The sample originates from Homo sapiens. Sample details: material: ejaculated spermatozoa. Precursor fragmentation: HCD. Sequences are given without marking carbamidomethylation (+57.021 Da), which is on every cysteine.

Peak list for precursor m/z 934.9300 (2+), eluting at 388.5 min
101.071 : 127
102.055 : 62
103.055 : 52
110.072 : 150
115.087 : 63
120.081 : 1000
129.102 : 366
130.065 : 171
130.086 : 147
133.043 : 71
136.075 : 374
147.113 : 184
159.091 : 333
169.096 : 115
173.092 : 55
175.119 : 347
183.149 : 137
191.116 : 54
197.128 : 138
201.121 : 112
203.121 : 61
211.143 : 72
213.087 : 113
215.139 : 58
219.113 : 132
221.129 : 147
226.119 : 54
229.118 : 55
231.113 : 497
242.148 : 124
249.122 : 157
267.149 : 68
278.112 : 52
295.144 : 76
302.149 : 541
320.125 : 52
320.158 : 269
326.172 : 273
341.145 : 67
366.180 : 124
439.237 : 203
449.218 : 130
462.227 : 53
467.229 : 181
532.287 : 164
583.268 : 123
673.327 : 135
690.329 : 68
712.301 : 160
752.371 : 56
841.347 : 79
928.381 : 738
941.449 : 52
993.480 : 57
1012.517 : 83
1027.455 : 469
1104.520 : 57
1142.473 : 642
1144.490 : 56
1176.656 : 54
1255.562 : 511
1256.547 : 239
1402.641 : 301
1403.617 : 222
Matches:
1. FTAFFLDVSEEMYNR (confidence 99%)
Formula: C86H121N19O26S
Theoretical neutral mass: 1867.8451 Da
Bonds covered: 11 of 14
Measured neutral mass: 1867.845 Da
Residues whose order the peaks leave open: F1-T2, M12-N14
Peak annotations:
101.071 : 127 = ?
102.055 : 62 = imm. E
103.055 : 52 = ?
110.072 : 150 = ?
115.087 : 63 = ?
120.081 : 1000 = imm. F
129.102 : 366 = ?
130.065 : 171 = ?
130.086 : 147 = ?
133.043 : 71 = ?
136.075 : 374 = imm. Y
147.113 : 184 = ?
159.091 : 333 = ?
169.096 : 115 = ?
173.092 : 55 = internal-TA
175.119 : 347 = y1
183.149 : 137 = ?
191.116 : 54 = internal-AF-CO
197.128 : 138 = ?
201.121 : 112 = internal-LD-CO
203.121 : 61 = ?
211.143 : 72 = ?
213.087 : 113 = ?
215.139 : 58 = ?
219.113 : 132 = internal-AF
221.129 : 147 = a2
226.119 : 54 = ?
229.118 : 55 = internal-LD
231.113 : 497 = b2-H2O
242.148 : 124 = ?
249.122 : 157 = b2
267.149 : 68 = internal-FF-CO
278.112 : 52 = internal-YN
295.144 : 76 = internal-FF
302.149 : 541 = b3-H2O
320.125 : 52 = ?
320.158 : 269 = b3
326.172 : 273 = ?
341.145 : 67 = ?
366.180 : 124 = internal-AFF
439.237 : 203 = ?
449.218 : 130 = b4-H2O
462.227 : 53 = ?
467.229 : 181 = b4
532.287 : 164 = ?
583.268 : 123 = y4
673.327 : 135 = ?
690.329 : 68 = ?
712.301 : 160 = y5
752.371 : 56 = ?
841.347 : 79 = y6
928.381 : 738 = y7
941.449 : 52 = ?
993.480 : 57 = ?
1012.517 : 83 = ?
1027.455 : 469 = y8
1104.520 : 57 = ?
1142.473 : 642 = y9
1144.490 : 56 = ?
1176.656 : 54 = ?
1255.562 : 511 = y10
1256.547 : 239 = ?
1402.641 : 301 = y11
1403.617 : 222 = ?